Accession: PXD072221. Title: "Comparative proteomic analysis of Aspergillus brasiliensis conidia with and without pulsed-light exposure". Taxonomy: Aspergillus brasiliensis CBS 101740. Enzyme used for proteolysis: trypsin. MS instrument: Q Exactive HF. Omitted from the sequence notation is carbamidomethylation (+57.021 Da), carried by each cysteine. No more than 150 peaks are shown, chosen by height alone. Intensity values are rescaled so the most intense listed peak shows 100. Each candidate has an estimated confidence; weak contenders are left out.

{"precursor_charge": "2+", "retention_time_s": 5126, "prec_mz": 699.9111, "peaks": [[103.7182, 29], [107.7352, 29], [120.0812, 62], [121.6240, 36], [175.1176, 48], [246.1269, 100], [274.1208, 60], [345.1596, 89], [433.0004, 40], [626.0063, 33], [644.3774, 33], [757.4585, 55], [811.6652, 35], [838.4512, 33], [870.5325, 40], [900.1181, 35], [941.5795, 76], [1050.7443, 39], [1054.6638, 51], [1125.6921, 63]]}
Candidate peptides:
- CLALAILGEIGLR (firm, 99%)
PTMs: only the fixed ones | Molecular formula: C62H111N17O17S | Monoisotopic mass: 1397.8065 Da | Mass error: +0.9 ppm | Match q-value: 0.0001 | Species: Aspergillus brasiliensis
Assigned peaks: y1 = 175.1176, y6 = 644.3774, y7 = 757.4585, y8 = 870.5325, y9 = 941.5795, y10 = 1054.6638, y11 = 1125.6921, b2 = 274.1208, b3 = 345.1596, a2 = 246.1269